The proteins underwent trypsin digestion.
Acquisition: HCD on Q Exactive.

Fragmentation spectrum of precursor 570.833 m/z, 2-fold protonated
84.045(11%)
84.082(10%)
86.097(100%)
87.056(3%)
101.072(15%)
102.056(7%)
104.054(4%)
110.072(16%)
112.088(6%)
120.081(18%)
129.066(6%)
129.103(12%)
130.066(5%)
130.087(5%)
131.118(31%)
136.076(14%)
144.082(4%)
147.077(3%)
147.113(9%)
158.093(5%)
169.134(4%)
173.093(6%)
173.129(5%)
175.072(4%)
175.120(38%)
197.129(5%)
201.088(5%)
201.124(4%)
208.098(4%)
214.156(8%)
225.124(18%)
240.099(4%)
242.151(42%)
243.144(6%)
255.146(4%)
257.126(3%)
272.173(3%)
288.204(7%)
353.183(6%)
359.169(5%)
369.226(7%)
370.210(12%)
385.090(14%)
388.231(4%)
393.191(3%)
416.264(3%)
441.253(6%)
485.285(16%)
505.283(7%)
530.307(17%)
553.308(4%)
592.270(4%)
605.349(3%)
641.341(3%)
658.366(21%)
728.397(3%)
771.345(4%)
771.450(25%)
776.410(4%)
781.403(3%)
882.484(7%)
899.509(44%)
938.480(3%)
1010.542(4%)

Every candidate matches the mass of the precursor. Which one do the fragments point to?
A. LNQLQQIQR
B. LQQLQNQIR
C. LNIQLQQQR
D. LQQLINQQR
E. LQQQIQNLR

Candidate B. Matching the b and y ions to the spectrum gives 2 for A, 9 for B, 1 for C, 6 for D and 7 for E.

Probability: 99%
Peak labels:
84.045: Q-NH3 immonium
86.097: L/I immonium
87.056: N immonium
101.072: Q immonium
112.088: R-NH3 immonium
158.093: y1-NH3
175.120: y1
214.156: a2
225.124: b2-NH3
242.151: b2
257.126: QQ internal
288.204: y2
353.183: b3-NH3
370.210: b3
416.264: y3
530.307: y4
641.341: y5-NH3
658.366: y5
771.450: y6
882.484: y7-NH3
899.509: y7
1010.542: y8-NH3